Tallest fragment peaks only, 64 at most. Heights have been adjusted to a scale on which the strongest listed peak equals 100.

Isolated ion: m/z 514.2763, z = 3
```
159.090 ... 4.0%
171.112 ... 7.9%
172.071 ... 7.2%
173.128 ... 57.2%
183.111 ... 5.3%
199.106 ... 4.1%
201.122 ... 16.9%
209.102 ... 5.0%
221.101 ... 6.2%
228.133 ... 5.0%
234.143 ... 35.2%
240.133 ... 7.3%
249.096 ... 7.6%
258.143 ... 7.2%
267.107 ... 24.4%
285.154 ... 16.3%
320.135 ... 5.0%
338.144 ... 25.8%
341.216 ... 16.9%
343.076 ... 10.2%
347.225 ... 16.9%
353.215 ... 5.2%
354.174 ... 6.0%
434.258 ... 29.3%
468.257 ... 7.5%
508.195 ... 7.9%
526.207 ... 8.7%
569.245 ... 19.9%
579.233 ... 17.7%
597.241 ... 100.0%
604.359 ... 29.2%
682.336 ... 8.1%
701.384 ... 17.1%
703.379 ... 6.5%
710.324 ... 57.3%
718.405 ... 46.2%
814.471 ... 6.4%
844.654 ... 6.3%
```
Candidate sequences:
#1 EHAMGAILNGLSLSK, 0.99
Molecular formula: C66H113N19O21S | Calculated mass: 1539.8079 Da | Error: -0.5 ppm | Matched intensity: 89% | Backbone bonds with an ion: 10 of 14 | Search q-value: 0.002 | Source protein: Transketolase (tkt, A0ABN7MG16) | Residues: 430-444 | Order not shown by the fragments: E1-H2, M4-G5, G10-L11, S14-K15
Fragment assignments:
  234.143 y2
  347.225 y3
  434.258 y4
  604.359 y6
  718.405 y7
  267.107 b2
  338.144 b3
  526.207 b5
  597.241 b6
  710.324 b7
  701.384 y7-NH3
  249.096 b2-H2O
  320.135 b3-H2O
  508.195 b5-H2O
  579.233 b6-H2O
  569.245 a6
  171.112 internal GL
  172.071 internal NG
  173.128 internal LS-CO
  183.111 internal LS-H2O
  201.122 internal LS
  209.102 internal HA
  228.133 internal LN
  240.133 internal GLS-H2O
  258.143 internal GLS
  285.154 internal LNG
  341.216 internal ILN

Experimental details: Derived from Nitrospira marina Nb-295. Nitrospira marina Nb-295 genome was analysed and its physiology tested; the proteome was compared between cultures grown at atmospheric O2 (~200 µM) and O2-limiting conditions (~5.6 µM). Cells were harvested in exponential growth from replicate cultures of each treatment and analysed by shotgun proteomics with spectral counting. Recorded for this sample: strain: Nb-295; material: cells. The protease used was trypsin. Instrument = Q Exactive.